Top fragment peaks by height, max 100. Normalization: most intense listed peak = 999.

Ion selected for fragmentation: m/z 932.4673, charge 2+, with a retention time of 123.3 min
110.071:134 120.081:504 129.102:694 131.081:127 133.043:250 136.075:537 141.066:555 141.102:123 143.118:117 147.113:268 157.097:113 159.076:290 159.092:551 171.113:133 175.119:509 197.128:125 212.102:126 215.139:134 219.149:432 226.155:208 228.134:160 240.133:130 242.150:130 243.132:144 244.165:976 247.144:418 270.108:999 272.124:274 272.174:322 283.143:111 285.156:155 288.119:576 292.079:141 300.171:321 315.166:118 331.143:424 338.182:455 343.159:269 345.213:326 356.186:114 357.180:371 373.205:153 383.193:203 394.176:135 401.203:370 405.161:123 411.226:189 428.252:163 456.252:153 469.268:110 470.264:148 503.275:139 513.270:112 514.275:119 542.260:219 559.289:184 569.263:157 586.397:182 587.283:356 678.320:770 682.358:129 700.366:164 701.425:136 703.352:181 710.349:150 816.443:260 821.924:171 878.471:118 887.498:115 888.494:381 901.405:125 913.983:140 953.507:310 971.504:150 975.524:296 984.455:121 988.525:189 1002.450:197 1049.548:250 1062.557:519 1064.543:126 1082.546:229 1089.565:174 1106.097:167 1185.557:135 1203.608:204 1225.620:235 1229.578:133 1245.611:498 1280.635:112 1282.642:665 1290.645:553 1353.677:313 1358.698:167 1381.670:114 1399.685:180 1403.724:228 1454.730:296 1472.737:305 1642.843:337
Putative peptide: VFYTAGYSSPFQLLDR (secure)
Modifications: none
Elemental formula: C88H126N20O25
Mass error: -0.1 ppm
Intensity explained: 20%
Bonds covered: 9 of 15
Protein: Heme-binding protein 2 (Hebp2, Q9WU63)
Position in protein: 173-188
Organism: Mus musculus
Measured neutral mass: 1862.920 Da
Order not fixed by the main ion series: V1-F2, P10-D15
Assigned peaks:
* 1282.642 = y11
* 136.075 = imm Y
* 1062.557 = y9
* 175.119 = y1
* 120.081 = imm F
* 219.149 = a2
* 247.144 = b2
* 888.494 = y7
* 1353.677 = y12
* 975.524 = y8
* 1454.730 = y13
* 1225.620 = y10
Likely interfering peptide: AVC[+57.0215]MLSNTTAIAEAWAR [z=2] - b2 171.113, b3 331.143, y4 503.275, y6 703.352, y9 988.525, y10 1089.565, y11 1203.608, y12 1290.645, y13 1403.724

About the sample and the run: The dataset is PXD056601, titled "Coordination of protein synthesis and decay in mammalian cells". The sample comes from Mus musculus. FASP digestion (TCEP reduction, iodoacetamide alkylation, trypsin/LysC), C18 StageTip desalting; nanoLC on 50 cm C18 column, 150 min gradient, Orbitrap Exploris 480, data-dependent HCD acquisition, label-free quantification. The proteins underwent trypsin digestion. Fragmentation by HCD; spectra measured on Orbitrap Exploris 480.